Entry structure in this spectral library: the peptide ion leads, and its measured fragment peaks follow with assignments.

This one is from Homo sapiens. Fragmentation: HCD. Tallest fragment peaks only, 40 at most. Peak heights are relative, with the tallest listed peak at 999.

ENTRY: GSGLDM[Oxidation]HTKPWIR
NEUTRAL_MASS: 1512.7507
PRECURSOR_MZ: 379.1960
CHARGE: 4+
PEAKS
110.0720 360 [imm(H)];
117.0666 387 [a2+];
129.0534 243;
129.1028 589;
143.1184 939;
145.0612 438 [b2+];
159.0657 692;
171.1137 193;
175.1194 323 [y1+];
222.6143 485;
226.1196 191;
232.1408 453;
237.1350 200;
273.6449 224;
286.1729 383 [y4++];
340.8637 202;
343.7163 214;
347.1676 371;
350.2203 183 [y5++];
362.1960 187 [y8+++];
365.6861 999;
400.5384 196 [y9+++];
409.2237 228;
431.2063 344;
438.2339 274 [y10+++];
444.2213 280;
457.2425 430 [y11+++];
460.2684 193 [y7-H2O++];
469.2719 283 [y7++];
474.2838 180 [y3+];
479.2628 503;
510.7916 178 [y8-CH4SO++];
542.7915 200 [y8++];
546.2772 253;
568.3072 466 [y9-CH4SO++];
571.3370 853 [y4+];
600.3055 826 [y9++];
633.3141 422;
730.3622 676;
800.4802 290 [y6+]
ID confidence: 99%